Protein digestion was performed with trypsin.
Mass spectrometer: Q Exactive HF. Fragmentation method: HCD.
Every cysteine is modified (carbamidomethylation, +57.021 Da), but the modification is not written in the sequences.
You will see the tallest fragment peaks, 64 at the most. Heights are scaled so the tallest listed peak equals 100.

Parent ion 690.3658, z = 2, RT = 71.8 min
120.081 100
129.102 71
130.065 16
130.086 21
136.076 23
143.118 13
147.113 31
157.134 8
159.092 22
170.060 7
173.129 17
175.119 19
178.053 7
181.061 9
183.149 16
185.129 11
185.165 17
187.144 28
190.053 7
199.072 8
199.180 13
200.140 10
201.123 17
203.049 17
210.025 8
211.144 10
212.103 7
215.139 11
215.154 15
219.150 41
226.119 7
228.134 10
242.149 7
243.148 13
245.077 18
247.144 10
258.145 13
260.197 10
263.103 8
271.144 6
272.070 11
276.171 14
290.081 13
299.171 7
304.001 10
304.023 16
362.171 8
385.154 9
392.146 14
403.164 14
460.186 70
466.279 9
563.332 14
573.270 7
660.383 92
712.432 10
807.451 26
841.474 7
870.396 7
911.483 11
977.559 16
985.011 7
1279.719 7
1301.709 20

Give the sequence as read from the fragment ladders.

Since the precursor at m/z 690.3658 has charge 2+, its neutral mass is 1378.717 Da.

Reading the y ions from the C-terminus, with water plus a proton (19.018) as the start:
y1 175.119: +156.101 = R
y? 466.279: +291.160 = a gap, perhaps K + Y
y? 563.332: +97.053 = P
y? 660.383: +97.051 = P
y? 807.451: +147.068 = F
y? 977.559: +170.108 = a gap, perhaps A + V, or G + L/I
Intact peptide (MH+) less the final y ion: 402.17 = an open gap

The b ions, taken from the N-terminus, build up from a proton (1.007):
b? 203.049: +202.042 = a gap, perhaps D + S
b? 290.081: +87.032 = S
b? 403.164: +113.083 = L/I
b? 460.186: +57.022 = G
b? 573.270: +113.084 = L/I

These steps get as far as [202.042 Da]SLGLFPP[291.160 Da]R, leaving the gaps open. I and L are not distinguished.

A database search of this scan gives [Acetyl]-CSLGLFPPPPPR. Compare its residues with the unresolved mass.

The gap of 202.042 is [Acetyl]-C[Carbamidomethyl], calculated 202.041.
The gap of 291.160 is PPP, calculated 291.158.
Whole peptide: calculated 1378.707 Da, measured 1378.717.

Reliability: 0.90
Annotation: 175.12 (y1); 466.28 (y4); 563.33 (y5); 660.38 (y6); 807.45 (y7); 977.56 (y9); 203.05 (b1); 290.08 (b2); 403.16 (b3); 460.19 (b4); 573.27 (b5); 272.07 (b2-H2O); 385.15 (b3-H2O); 258.15 (internal SLG); 120.08 (imm(F))